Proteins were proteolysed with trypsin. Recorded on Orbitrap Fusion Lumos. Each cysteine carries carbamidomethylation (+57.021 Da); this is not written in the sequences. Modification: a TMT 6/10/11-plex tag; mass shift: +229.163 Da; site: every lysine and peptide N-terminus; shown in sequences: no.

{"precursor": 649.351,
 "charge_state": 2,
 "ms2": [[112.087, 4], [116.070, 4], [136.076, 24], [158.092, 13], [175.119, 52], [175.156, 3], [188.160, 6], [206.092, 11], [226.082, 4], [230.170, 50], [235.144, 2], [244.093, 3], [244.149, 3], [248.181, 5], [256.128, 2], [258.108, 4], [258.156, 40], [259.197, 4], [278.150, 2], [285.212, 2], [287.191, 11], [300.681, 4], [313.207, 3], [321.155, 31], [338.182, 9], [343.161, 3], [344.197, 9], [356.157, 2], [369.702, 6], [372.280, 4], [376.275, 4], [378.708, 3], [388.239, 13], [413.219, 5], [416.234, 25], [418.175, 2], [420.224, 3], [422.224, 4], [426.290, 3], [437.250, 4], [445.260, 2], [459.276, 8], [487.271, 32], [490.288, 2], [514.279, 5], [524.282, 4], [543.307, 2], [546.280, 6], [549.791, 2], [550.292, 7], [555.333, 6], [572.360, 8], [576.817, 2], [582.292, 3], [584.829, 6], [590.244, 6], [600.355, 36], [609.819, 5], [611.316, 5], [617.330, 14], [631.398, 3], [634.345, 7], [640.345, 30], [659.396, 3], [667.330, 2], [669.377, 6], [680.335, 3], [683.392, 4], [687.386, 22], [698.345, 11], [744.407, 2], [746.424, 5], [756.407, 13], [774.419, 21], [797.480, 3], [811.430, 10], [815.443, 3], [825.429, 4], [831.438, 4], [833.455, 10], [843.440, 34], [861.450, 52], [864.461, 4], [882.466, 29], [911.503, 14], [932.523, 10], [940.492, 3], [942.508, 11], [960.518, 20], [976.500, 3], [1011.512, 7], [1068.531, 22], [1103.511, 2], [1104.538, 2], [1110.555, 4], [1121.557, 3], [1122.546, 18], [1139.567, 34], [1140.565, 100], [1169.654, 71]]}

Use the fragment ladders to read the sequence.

With a charge of 2+, the precursor at m/z 649.351 amounts to 1296.687 Da as a neutral molecule.

y ions: C-terminus first, starting mass water plus a proton (19.018):
y1 175.119: +156.101 = R
y2 338.182: +163.063 = Y
y3 437.250: +99.068 = V
y4 524.282: +87.032 = S
y5 611.316: +87.034 = S
y6 698.345: +87.029 = S
y7 811.430: +113.085 = L/I
y8 882.466: +71.036 = A
y9 1011.512: +129.046 = E
Intact peptide (MH+) less the final y ion: 286.18 = G with the terminal +229.16

b ladder, starting at 1.007 for a proton, read from the N-terminus:
b1 287.191: +286.184 = G with the terminal +229.16
b2 416.234: +129.043 = E
b3 487.271: +71.037 = A
b4 600.355: +113.084 = L/I
b5 687.386: +87.031 = S
b6 774.419: +87.033 = S
b7 861.450: +87.031 = S
b8 960.518: +99.068 = V
Going from the last b ion to the whole peptide (MH+ minus water): 319.17 = perhaps R + Y (order unknown)

Match: GEALSSSVYR, calculated mass 1296.688 Da. Telling L from I takes more than these masses.

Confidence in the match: 99%
Marked peaks: R-NH3 immonium (112.087); Y immonium (136.076); y1-NH3 (158.092); y1 (175.119); intact tag (230.170); a1 (259.197); b1 (287.191); y2-NH3 (321.155); y2 (338.182); a2 (388.239); b2 (416.234); y3-NH3 (420.224); y3 (437.250); a3 (459.276); b3 (487.271); y4 (524.282); a4 (572.360); b4 (600.355); y5 (611.316); precursor-H2O 2+ (640.345); a5 (659.396); b5-H2O (669.377); y6-H2O (680.335); b5 (687.386); y6 (698.345); a6 (746.424); b6-H2O (756.407); b6 (774.419); y7 (811.430); a7 (833.455); b7-H2O (843.440); b7 (861.450); y8-H2O (864.461); y8 (882.466); a8 (932.523); b8-H2O (942.508); b8 (960.518); y9 (1011.512)